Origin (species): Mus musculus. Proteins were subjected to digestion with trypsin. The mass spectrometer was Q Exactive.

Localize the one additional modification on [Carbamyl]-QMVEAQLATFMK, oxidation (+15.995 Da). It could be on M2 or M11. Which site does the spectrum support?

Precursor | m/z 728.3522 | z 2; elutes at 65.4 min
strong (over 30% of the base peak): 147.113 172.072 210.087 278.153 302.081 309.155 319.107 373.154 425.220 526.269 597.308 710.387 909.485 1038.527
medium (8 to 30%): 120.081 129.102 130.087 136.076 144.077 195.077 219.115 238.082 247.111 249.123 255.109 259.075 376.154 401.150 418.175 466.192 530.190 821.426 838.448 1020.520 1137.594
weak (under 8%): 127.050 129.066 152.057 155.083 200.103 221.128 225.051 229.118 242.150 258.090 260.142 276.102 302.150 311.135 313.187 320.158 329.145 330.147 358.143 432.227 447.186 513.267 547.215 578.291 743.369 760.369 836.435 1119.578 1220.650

The modification must be on M2, not on M11, to fit b2 at 319.107, y4 at 526.269 and y8 at 909.485. The site of modification is M2; the peptide is [Carbamyl]-QM[Oxidation]VEAQLATFMK.

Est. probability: 90%
Assignments: y1 147.113, y2 278.153, y3 425.220, y4 526.269, y5 597.308, y6 710.387, y7 838.448, y8 909.485, y9 1038.527, y10 1137.594, b1 172.072, b2 319.107, b3 418.175, b4 547.215, y1-H2O 129.102, y1-NH3 130.087, y2-H2O 260.142, y7-NH3 821.426, y9-H2O 1020.520, y10-H2O 1119.578, b2-CH4SO 255.109, b2-NH3 302.081, b3-NH3 401.150, b4-NH3 530.190, a1 144.077, int. AQ 200.103, int. M[Oxidation]V-CO 219.115, int. TF-CO 221.128, int. VE 229.118, int. QL 242.150, int. M[Oxidation]V 247.111, int. TF 249.123, int. ATF-H2O 302.150, int. EAQ-H2O 311.135, int. AQL 313.187, int. ATF 320.158, int. EAQ 329.145, int. M[Oxidation]VE-H2O 358.143, int. M[Oxidation]VE 376.154, Imm-F 120.081